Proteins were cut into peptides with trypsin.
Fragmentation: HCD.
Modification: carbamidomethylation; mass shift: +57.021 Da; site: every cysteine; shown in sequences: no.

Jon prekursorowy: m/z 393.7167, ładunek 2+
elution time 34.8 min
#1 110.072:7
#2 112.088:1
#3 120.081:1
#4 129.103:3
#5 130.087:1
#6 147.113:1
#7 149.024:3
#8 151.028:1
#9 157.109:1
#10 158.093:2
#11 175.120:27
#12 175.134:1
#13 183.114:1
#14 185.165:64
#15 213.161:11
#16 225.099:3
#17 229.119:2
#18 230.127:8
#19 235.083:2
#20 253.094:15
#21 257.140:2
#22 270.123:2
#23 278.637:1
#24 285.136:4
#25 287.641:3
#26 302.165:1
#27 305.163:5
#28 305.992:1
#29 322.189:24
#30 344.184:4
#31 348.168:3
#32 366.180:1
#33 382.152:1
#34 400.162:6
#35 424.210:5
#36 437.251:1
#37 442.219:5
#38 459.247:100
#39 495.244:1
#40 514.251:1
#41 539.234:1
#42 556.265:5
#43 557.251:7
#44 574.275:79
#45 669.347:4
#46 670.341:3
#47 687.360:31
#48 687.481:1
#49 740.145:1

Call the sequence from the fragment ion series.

Charge 2+ and m/z 393.7167 put the neutral mass of the precursor at 785.419 Da.

y ladder, read from the C-terminal end, beginning with water plus a proton (19.018):
y1 175.120: +156.102 = R
y2 322.189: +147.069 = F
y3 459.247: +137.058 = H
y4 574.275: +115.028 = D
y5 687.360: +113.085 = L/I
Gap between the last y ion and the whole peptide (MH+): 99.07 = V

Result: VLDHFR, 785.418 Da (calculated). The ladders do not distinguish L from I.

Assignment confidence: near certain, 99%
Fragment ions:
y3: 459.25
y4: 574.28
a2: 185.17
y5: 687.36
y1: 175.12
y2: 322.19
int(DH): 253.09
b2: 213.16
y4-NH3: 557.25
imm H: 110.07
int(DHF): 400.16
y2-NH3: 305.16
y4-H2O: 556.27
y3-NH3: 442.22
y5++: 344.18
int(HF): 285.14
y5-H2O: 669.35
int(DH-CO): 225.10
y4++: 287.64
y1-NH3: 158.09
int(LD): 229.12
int(HF-CO): 257.14
int(LDH): 366.18
imm F: 120.08
y1-H2O: 157.11
imm R-NH3: 112.09
y4-H2O++: 278.64